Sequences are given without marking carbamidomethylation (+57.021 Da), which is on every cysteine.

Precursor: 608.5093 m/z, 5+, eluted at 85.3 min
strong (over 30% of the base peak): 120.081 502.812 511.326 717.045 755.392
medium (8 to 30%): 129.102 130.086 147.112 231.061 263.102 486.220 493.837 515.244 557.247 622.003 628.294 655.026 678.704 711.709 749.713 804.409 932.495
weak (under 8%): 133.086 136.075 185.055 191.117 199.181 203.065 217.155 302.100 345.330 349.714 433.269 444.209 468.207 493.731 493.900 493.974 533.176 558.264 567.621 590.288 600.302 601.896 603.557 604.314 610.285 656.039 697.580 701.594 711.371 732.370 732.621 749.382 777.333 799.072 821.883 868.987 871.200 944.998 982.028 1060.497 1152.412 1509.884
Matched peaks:
147.112	y1 +K
433.269	y6 2+
932.495	y14 2+
622.003	y14 3+
982.028	y15 2+ +V
655.026	y15 3+
678.704	y16 3+ +A
717.045	y17 3+ +D
755.392	y18 3+ +D
804.409	y19 3+ +F
486.220	b4
557.247	b5 +A
628.294	b6 +A
129.102	y1-H2O
130.086	y1-NH3
468.207	b4-H2O
610.285	b6-H2O
600.302	a6
203.065	int DD-CO
231.061	int DD
263.102	int FD
302.100	int DDA
444.209	int DKEA
120.081	immonium F
136.075	immonium Y
Possible peptides:
- [+42.0106]-ADKEAAFDDAVEERVINEEYKIWKK - 90%
Mods: acetylation on the N-terminus; Formula: C136H208N34O45; Theoretical neutral mass: 3037.5033 Da; Precursor error: +2.2 ppm; Explained intensity: 62%; Taxon: Homo sapiens; Measured neutral mass: 3037.510 Da

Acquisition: The sample derives from Homo sapiens. Recorded for this sample: clinical group: acute myeloid leukemia; method: Q Exactive LC-MS/MS. Proteins were subjected to digestion with trypsin. Fragmentation was carried out by HCD.